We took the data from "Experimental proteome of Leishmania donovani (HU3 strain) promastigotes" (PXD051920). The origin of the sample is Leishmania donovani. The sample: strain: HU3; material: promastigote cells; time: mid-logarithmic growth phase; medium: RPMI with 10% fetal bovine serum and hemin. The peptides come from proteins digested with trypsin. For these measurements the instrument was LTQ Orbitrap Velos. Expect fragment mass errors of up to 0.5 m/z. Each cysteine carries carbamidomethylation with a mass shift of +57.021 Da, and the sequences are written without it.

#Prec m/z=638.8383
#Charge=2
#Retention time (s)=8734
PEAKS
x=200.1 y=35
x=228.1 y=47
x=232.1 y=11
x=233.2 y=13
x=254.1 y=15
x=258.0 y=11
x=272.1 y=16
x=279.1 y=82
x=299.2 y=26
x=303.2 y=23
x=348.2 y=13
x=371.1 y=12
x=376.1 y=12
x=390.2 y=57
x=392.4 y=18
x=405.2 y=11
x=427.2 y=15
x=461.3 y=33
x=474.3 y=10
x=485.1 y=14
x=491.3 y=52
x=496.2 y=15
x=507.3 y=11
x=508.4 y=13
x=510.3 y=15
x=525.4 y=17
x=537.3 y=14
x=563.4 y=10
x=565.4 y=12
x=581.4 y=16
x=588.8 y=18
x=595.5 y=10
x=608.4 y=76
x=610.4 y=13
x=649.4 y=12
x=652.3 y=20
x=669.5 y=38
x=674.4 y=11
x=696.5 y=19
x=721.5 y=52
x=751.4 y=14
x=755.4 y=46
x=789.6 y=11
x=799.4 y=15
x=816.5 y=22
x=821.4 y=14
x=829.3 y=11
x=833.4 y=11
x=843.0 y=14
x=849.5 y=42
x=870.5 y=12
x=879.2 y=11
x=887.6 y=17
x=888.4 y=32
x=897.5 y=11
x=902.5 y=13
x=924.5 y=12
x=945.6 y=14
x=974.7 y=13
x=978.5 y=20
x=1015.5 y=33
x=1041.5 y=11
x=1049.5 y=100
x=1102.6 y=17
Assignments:
y2 +GR 232.1
y3 +A 303.2
y4 +S 390.2
y5 +A 461.3
y6 +F 608.4
y7 +I 721.5
y8 +Q 849.5
y9 +E 978.5
y10 +A 1049.5
y10 2+ 525.4
b2 +NI 228.1
b3 +A 299.2
b6 +EQI 669.5
b7 +F 816.5
b8 +A 887.6
b9 +S 974.7
b11 +AG 1102.6
b6-NH3 652.3
b7-NH3 799.4
b8-NH3 870.5
a2 200.1
Peptide: NIAEQIFASAGR (prob. 99%)
Chemical formula: C55H89N17O18; Theoretical neutral mass: 1275.6571 Da; Precursor error: +3.8 ppm; Share of listed intensity explained: 48%; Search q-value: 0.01; Specificity: one end was not made by the enzyme; Order not shown by the fragments: N1-I2